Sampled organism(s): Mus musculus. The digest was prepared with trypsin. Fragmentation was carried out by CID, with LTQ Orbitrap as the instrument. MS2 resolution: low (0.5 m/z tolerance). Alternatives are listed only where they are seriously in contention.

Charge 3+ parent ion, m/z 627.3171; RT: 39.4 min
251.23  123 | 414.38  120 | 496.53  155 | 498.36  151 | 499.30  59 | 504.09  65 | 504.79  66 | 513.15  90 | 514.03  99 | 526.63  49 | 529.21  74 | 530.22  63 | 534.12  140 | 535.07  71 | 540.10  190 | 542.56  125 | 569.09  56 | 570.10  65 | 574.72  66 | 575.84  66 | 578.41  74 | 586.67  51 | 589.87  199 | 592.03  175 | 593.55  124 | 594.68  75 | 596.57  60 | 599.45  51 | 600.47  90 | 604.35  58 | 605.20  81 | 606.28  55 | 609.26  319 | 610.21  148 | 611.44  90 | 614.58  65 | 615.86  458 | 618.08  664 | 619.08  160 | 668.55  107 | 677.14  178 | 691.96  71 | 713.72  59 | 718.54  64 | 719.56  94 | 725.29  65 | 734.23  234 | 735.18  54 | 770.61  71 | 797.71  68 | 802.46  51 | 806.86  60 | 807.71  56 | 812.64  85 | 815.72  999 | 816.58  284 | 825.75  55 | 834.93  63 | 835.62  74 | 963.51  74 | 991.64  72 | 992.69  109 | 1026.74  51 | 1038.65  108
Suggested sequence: LHYMQESPGTTHPLLR (fairly high)
Elemental formula: C83H130N24O24S
Calculated monoisotopic mass: 1878.9411 Da
Precursor mass error: -6.2 ppm
Intensity explained: 34%
Bond coverage: 8 of 15
Protein's organism: Mus musculus
Observed mass: 1878.929 Da
Order taken from the database: P8-H12, P13-R16
Ions assigned: 815.72 = y14²⁺ | 734.23 = y13²⁺ | 589.87 = y15³⁺ | 540.10 = y10²⁺ | 496.53 = y9²⁺ | 498.36 = y4 | 251.23 = b2 | 414.38 = b3 | 668.55 = y12²⁺ | 719.56 = y6-NH3 | 991.64 = y9 | 691.96 = b12²⁺ | 718.54 = y6-H2O | 499.30 = y4 iso1 | 604.35 = y11²⁺ | 802.46 = b6